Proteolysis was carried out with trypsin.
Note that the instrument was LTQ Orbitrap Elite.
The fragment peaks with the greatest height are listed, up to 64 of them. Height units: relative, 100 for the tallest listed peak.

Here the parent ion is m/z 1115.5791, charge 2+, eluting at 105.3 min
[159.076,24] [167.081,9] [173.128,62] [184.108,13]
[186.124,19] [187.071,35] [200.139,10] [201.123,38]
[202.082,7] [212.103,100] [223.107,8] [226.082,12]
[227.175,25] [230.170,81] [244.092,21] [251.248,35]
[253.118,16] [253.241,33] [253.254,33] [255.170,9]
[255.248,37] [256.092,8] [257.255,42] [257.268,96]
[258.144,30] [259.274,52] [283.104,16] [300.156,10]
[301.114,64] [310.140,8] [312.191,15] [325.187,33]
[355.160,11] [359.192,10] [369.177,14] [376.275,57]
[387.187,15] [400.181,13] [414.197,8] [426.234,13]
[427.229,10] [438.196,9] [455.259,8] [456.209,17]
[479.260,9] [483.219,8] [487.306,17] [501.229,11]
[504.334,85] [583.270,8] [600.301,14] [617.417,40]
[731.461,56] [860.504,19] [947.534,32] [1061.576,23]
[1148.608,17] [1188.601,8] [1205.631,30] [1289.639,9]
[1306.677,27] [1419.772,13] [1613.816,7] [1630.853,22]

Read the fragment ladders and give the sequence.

Precursor m/z = 1115.5791, charge = 2+, neutral mass = 2229.144 Da.

Reading from the C-terminal end, the y series starts at water plus a proton (19.018):
y1 376.275: +357.257 = K(+229.16)
y2 504.334: +128.059 = Q
y3 617.417: +113.083 = L/I
y4 731.461: +114.044 = N
y5 860.504: +129.043 = E
y6 947.534: +87.030 = S
y7 1061.576: +114.042 = N
y8 1148.608: +87.032 = S
y9 1205.631: +57.023 = G
y10 1306.677: +101.046 = T
y11 1419.772: +113.095 = L/I
y13 1630.853: +211.081 = a gap that may be N + P (this step gives no order)
End of the y ladder to MH+: 599.30 = an unresolved gap

Take a proton (1.007) as the start and read the b series from the N-terminus:
b2 201.123: +200.116 = a gap that may be L/I + S, or T + V (this step gives no order)
b3 258.144: +57.021 = G
b4 387.187: +129.043 = E
b5 501.229: +114.042 = N
b6 600.301: +99.072 = V

Result: <gap 200.116>GENV<gap 211.081>LTGSNSENLQK[TMT6plex], incomplete where a mass is shown. Read L as L or I.

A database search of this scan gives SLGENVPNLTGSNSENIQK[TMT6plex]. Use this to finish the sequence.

The gap of 200.116 is SL, calculated 200.116.
The gap of 211.081 is PN, calculated 211.096.
Total: 2229.144 Da calculated, 2229.144 Da from the precursor.

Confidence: 0.99
Fragment assignments: 376.275 = y1; 504.334 = y2; 617.417 = y3; 731.461 = y4; 860.504 = y5; 947.534 = y6; 1061.576 = y7; 1148.608 = y8; 1205.631 = y9; 1306.677 = y10; 1419.772 = y11; 1630.853 = y13; 201.123 = b2; 258.144 = b3; 387.187 = b4; 501.229 = b5; 600.301 = b6; 487.306 = y2-17; 1188.601 = y9-17; 369.177 = b4-18; 483.219 = b5-18; 583.270 = b6-17; 173.128 = a2; 359.192 = a4; 159.076 = internal TG; 184.108 = internal PN-28; 187.071 = internal GE; 202.082 = internal SN; 212.103 = internal PN; 226.082 = internal EN-18; 244.092 = internal EN; 283.104 = internal GEN-18; 300.156 = internal LGE; 301.114 = internal GEN; 325.187 = internal PNL; 400.181 = internal GENV; 414.197 = internal LGEN; 426.234 = internal PNLT; 230.170 = cleaved tag